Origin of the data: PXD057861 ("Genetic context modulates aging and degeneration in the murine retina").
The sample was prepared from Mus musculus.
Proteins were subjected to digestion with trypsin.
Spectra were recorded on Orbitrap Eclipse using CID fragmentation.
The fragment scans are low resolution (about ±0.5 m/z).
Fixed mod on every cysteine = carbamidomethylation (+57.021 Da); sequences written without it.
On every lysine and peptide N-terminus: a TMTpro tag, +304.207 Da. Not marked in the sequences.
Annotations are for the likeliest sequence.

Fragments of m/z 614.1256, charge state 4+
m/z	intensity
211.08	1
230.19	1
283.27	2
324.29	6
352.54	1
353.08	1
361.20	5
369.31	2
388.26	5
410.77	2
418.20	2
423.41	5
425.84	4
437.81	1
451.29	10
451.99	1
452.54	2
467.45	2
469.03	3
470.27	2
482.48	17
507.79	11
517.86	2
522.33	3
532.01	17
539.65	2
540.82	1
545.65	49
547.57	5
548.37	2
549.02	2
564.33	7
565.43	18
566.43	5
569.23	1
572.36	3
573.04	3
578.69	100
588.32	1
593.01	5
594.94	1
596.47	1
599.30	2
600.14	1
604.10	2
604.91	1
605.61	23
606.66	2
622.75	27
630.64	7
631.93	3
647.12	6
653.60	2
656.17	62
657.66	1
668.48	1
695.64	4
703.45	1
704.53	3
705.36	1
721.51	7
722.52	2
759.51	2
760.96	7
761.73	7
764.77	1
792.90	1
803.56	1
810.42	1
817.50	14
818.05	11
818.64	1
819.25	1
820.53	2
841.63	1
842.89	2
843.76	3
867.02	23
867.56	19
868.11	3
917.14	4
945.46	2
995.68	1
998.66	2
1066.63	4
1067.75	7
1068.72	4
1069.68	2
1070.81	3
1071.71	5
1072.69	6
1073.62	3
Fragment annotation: y1 = 451.29, y2 = 565.43, y4 = 721.51, b6^2+ = 656.17, b8^2+ = 760.96, b9^2+ = 817.50, b10^2+ = 867.02, y2 M+1 = 566.43, y4 M+1 = 722.52
Shortlist:
1. SEEDKIPLLVVGNK [high]
PTMs: only the fixed ones; Mass error: +0.4 ppm; Matched intensity: 24%; Bonds covered: 6 of 13; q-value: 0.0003; Protein: Ras-related protein Ral-B (Ralb, Q9JIW9); Position in protein: 116-129; Taxon: Mus musculus; Observed mass: 2452.473 Da; Order not shown by the fragments: S1-I6, P7-L8, V11-G12